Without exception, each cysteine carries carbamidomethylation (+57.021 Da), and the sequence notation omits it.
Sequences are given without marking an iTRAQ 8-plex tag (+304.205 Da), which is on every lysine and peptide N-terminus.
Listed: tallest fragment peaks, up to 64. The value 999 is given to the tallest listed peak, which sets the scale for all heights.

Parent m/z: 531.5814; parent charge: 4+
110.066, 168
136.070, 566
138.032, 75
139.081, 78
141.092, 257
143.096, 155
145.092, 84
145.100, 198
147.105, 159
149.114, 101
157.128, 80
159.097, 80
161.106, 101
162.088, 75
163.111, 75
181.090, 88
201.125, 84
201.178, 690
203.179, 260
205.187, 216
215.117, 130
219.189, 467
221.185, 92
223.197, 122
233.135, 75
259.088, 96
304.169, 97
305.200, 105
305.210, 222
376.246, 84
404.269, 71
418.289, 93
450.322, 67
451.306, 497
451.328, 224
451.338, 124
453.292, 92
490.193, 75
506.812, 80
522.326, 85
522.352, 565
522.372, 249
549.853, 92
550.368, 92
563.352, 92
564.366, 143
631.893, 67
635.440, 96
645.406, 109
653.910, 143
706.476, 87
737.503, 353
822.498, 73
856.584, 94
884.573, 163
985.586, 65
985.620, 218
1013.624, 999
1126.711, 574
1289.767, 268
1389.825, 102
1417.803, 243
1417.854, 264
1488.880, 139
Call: KFELYQAIAK (confidence 0.99)
PTMs: only the fixed ones
Formula: C79[13C]21H163N22[15N]3O24
Cleavages seen: 8 of 9
Observed mass: 2122.296 Da
Residues whose order the peaks leave open: A9-K10
Peak annotations:
110.066, 168 = n/a
136.070, 566 = n/a
138.032, 75 = n/a
139.081, 78 = n/a
141.092, 257 = n/a
143.096, 155 = n/a
145.092, 84 = n/a
145.100, 198 = n/a
147.105, 159 = n/a
149.114, 101 = n/a
157.128, 80 = n/a
159.097, 80 = n/a
161.106, 101 = n/a
162.088, 75 = n/a
163.111, 75 = n/a
181.090, 88 = n/a
201.125, 84 = n/a
201.178, 690 = n/a
203.179, 260 = n/a
205.187, 216 = n/a
215.117, 130 = n/a
219.189, 467 = n/a
221.185, 92 = n/a
223.197, 122 = n/a
233.135, 75 = n/a
259.088, 96 = n/a
304.169, 97 = n/a
305.200, 105 = n/a
305.210, 222 = whole tag
376.246, 84 = n/a
404.269, 71 = n/a
418.289, 93 = n/a
450.322, 67 = n/a
451.306, 497 = n/a
451.328, 224 = n/a
451.338, 124 = n/a
453.292, 92 = n/a
490.193, 75 = n/a
506.812, 80 = n/a
522.326, 85 = n/a
522.352, 565 = y2
522.372, 249 = n/a
549.853, 92 = n/a
550.368, 92 = n/a
563.352, 92 = n/a
564.366, 143 = n/a
631.893, 67 = n/a
635.440, 96 = y3
645.406, 109 = n/a
653.910, 143 = n/a
706.476, 87 = y4
737.503, 353 = b1
822.498, 73 = n/a
856.584, 94 = a2
884.573, 163 = b2
985.586, 65 = n/a
985.620, 218 = a3
1013.624, 999 = b3
1126.711, 574 = b4
1289.767, 268 = b5
1389.825, 102 = n/a
1417.803, 243 = n/a
1417.854, 264 = b6
1488.880, 139 = b7

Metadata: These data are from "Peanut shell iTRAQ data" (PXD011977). The sample derives from Arachis hypogaea. Proteolysis: trypsin. What were the spectra measured on? TripleTOF 5600.